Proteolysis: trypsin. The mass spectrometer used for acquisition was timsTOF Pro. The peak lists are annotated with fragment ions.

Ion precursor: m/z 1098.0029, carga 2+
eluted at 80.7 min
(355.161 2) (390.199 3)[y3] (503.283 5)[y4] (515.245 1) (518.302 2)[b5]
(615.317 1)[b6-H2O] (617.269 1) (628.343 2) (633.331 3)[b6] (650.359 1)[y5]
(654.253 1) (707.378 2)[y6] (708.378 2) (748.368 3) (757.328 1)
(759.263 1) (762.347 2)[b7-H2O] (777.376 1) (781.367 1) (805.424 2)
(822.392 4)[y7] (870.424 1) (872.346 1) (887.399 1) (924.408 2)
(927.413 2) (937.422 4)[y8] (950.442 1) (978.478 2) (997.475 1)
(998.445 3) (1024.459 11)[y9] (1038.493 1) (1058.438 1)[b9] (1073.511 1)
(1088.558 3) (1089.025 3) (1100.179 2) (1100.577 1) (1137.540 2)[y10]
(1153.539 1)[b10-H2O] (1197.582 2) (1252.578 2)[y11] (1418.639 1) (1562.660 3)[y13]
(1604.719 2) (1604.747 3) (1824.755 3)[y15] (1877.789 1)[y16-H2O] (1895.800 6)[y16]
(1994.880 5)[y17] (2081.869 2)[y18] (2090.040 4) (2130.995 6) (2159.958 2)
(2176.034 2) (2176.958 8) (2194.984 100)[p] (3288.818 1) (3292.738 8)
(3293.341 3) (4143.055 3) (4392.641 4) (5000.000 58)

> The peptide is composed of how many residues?
19 residues long.

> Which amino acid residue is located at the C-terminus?
K = lysine.

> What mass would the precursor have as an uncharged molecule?
Neutral mass: 2193.991 Da; formula: (m/z − 1.00728) × 2.

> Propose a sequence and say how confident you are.
#1 LSVAFDM[+15.9949]YDISDDGFIDQK: 99%

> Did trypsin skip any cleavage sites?
None were missed.

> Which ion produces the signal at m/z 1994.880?
m/z 1994.880 represents y17, namely the last 17 residues (VAFDMYDISDDGFIDQK), charge 1+.